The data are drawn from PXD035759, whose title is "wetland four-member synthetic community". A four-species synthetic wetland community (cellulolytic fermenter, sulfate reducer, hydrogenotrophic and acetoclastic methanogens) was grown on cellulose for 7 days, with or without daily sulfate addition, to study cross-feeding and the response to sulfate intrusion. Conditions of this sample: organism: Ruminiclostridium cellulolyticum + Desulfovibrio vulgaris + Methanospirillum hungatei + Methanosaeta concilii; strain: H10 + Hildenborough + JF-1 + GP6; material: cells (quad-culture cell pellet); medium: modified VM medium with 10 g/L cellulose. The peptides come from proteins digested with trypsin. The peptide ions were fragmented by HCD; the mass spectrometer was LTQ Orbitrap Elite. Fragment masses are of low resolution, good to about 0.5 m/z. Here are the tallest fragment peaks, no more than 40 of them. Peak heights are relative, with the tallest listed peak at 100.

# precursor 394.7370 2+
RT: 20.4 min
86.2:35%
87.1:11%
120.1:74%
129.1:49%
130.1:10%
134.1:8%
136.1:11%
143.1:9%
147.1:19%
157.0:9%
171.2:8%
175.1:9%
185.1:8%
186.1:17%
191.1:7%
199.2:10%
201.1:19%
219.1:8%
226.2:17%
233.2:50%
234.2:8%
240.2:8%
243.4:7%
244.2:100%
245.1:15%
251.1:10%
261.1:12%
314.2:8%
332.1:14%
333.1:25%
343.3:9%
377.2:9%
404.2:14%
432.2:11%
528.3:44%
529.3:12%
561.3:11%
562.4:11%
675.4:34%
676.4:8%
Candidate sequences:
1. LFANVPK [99%]
Mods: none; Monoisotopic mass: 787.4592 Da; Bonds covered: 6 of 6; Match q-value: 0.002
Peak labels:
immonium F 120.1
y1-H2O 129.1
y1 147.1
y2-H2O 226.2
a2 233.2
y2 244.2
b2 261.1
b3-H2O 314.2
b3 332.1
y3 343.3
y5 528.3
y5 isotope 529.3
y6 675.4
y6 isotope 676.4